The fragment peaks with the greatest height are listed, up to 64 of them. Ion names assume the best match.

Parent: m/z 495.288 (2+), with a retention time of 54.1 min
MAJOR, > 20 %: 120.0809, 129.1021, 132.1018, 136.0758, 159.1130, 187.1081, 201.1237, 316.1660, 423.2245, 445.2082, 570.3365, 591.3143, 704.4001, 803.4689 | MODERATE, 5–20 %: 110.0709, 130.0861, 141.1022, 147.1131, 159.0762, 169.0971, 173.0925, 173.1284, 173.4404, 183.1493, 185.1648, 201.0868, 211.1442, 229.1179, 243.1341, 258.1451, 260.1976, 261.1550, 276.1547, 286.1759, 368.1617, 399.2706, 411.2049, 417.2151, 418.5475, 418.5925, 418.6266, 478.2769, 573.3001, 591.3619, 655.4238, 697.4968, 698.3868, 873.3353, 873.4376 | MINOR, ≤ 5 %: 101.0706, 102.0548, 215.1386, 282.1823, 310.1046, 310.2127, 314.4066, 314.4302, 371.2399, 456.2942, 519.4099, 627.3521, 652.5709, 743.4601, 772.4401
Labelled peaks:
ion	m/z
y1 +K	147.1131
y2 +E	276.1547
y3 +F	423.2245
y5 +PA	591.3143
y6 +L	704.4001
y7 +V	803.4689
b2 +SV	187.1081
b3 +V	286.1759
y1-H2O	129.1021
y1-NH3	130.0861
y2-H2O	258.1451
y5-H2O	573.3001
b2-H2O	169.0971
a2	159.1130
internal LP-CO	183.1493
internal LP	211.1442
internal LPA	282.1823
internal VLP	310.2127
internal PAF	316.1660
internal PAFE	445.2082
E immonium	102.0548
F immonium	120.0809
Peptide call: SVVLPAFEK, probability 0.99
Modifications: none | Chemical formula: C47H76N10O13 | Bond coverage: 6 of 8 | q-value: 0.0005 | Source protein: Enhancer of mRNA-decapping protein 4 (EDC4, Q6P2E9) | Observed mass: 988.561 Da | Order not shown by the fragments: S1-V2, P5-A6

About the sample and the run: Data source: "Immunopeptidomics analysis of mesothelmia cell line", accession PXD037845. The material is from Homo sapiens. No protease digestion was performed before the peptides were measured. MS used: Orbitrap Fusion.